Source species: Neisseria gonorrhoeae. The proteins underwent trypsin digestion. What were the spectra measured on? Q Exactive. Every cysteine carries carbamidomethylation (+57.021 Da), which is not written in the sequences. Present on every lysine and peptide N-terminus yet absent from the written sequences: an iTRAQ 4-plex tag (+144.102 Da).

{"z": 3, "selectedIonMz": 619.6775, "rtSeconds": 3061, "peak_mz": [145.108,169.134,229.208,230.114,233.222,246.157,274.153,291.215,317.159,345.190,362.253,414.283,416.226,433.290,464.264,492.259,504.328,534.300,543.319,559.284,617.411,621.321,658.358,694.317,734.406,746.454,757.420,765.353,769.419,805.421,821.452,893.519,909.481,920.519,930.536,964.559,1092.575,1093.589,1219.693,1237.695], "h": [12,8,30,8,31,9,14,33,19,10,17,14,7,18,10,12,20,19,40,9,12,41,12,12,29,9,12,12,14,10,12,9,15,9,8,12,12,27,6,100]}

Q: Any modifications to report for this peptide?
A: Nope.

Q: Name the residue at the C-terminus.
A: K, that is, lysine.

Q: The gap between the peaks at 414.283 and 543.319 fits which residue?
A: The step is 129.036; glutamate (E) has residue mass 129.043 and matches it.

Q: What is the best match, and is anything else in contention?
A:
1) VAVEPEASPVLSGGEK: 99%

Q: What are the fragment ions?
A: 145.108 is tag ion | 291.215 is y1 | 414.283 is b3 | 534.300 is y4 | 543.319 is b4 | 621.321 is y5 | 734.406 is y6 | 769.419 is b6 | 909.481 is b8-H2O | 930.536 is y8

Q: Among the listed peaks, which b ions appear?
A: b3, b4 and b6.

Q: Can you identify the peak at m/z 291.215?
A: The peak at m/z 291.215 belongs to y1, i.e. the last residue (K), charge 1+.

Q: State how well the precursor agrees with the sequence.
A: The calculated value is m/z 619.6784, and the resulting error is -1.5 ppm.